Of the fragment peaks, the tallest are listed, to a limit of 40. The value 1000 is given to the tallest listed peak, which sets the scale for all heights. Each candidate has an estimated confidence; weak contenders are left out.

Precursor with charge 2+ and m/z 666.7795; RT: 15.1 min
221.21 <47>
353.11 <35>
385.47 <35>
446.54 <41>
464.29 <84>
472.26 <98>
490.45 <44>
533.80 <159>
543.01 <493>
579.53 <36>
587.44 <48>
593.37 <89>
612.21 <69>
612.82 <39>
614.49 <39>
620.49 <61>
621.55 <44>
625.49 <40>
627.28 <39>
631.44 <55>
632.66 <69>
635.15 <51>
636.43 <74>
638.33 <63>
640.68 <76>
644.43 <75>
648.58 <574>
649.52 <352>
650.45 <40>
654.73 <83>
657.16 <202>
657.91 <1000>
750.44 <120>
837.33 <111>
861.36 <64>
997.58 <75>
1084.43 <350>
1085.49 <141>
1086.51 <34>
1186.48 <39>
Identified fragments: 472.26 y(4), 587.44 y(5) +D, 750.44 y(6) +Y, 837.33 y(7) +S, 997.58 y(8) +C(cam), 1084.43 y(9) +S, 543.01 y(9)++, 593.37 y(10)++ +T, 861.36 b(7), 1085.49 b(9) +SH, 1186.48 b(10) +T, 533.80 y(9)-H2O++, 221.21 a(2), 657.91 precursor-H2O++, 1086.51 b(9) iso1
Proposed sequence: FTSC(cam)SYDSHTK (confidence 99%)
Elemental formula: C56H81N15O21S | Explained intensity: 55% | Bonds covered: 9 of 10 | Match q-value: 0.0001 | Residues the ladder does not order: S8-H9

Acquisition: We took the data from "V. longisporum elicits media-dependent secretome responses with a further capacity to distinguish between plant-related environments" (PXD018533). The material is from Verticillium longisporum. Recorded for this sample: strain: Vl43; material: culture supernatant (exoproteome); medium: simulated xylem medium; time: 4 days in test medium after 4 days pre-culture. Protease: trypsin. MS instrument: LTQ Orbitrap Velos | fragmentation: CID. Low-resolution MS/MS; allow 0.5 m/z on fragment masses.